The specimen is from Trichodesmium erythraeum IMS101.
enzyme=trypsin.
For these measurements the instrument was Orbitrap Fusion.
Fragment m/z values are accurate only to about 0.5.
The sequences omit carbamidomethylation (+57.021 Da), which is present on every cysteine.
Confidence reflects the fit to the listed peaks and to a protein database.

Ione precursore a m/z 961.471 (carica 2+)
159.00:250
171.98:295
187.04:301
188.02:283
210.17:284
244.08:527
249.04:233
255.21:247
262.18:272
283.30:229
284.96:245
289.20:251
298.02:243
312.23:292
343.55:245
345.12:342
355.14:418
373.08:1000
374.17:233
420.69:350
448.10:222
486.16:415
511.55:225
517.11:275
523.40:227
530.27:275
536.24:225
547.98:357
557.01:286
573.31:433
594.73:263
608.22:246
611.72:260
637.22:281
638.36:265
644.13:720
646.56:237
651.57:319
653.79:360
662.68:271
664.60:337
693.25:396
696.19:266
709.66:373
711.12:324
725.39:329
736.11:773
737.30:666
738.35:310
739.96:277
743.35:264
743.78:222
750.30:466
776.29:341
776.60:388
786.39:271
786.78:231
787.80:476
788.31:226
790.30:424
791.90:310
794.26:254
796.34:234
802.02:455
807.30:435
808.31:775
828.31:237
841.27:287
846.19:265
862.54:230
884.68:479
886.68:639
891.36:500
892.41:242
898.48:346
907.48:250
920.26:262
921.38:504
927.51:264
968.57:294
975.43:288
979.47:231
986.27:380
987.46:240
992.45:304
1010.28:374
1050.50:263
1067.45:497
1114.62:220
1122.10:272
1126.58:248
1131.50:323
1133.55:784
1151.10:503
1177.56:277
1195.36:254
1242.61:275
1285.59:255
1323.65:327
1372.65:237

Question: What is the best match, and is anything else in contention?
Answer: DAGEIIQGM[+15.9949]AIAVNM[+15.9949]GATK - 0.99

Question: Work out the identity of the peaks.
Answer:
159.00,a2+
187.04,b2+
244.08,b3+
345.12,a4+
355.14,b4-H2O+
373.08,b4+
374.17,b4+ isotope
486.16,b5+
637.22,y6+
807.30,y8+
1177.56,y12-H2O+
1285.59,b13+
1323.65,y13+

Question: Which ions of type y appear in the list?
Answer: y6, y8 and y13.